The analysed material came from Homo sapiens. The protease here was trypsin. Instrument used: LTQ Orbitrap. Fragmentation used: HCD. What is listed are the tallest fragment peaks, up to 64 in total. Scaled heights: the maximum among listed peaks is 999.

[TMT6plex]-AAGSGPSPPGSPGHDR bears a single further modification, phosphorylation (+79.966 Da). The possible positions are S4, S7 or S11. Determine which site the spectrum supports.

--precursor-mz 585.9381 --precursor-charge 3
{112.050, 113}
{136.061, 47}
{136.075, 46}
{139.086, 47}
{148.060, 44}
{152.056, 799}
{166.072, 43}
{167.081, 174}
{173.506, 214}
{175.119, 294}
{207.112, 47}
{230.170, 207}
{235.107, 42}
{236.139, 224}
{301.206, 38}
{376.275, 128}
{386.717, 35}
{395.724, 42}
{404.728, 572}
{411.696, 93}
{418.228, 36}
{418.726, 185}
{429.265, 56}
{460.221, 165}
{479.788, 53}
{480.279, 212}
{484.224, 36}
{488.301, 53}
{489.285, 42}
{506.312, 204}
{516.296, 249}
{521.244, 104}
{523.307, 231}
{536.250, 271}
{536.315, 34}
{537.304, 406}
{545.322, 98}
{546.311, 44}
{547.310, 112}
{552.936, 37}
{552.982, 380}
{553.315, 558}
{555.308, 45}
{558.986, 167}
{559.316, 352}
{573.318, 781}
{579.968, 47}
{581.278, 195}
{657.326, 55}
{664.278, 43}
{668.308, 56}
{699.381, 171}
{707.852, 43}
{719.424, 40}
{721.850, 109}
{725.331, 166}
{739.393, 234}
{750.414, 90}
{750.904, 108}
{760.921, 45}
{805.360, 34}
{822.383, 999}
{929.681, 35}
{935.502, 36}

Ion evidence (b4 at 516.296 and b5 at 573.318) fits S7, not S4. Judged by y9^2+ at 460.221, y7 at 725.331 and y8 at 822.383, the fit is to S7 and not to S11. The modified site is S7, giving [TMT6plex]-AAGSGPS[Phospho]PPGSPGHDR.

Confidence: 99%
Annotated peaks:
- 175.119: y1
- 230.170: tag ion
- 301.206: b1
- 411.696: y8^2+
- 429.265: b3
- 460.221: y9^2+
- 484.224: y4
- 488.301: a4
- 516.296: b4
- 545.322: a5
- 555.308: b5-H2O
- 573.318: b5
- 581.278: y5
- 664.278: y13^2+
- 668.308: y6
- 725.331: y7
- 739.393: b7-H3PO4
- 805.360: y8-NH3
- 822.383: y8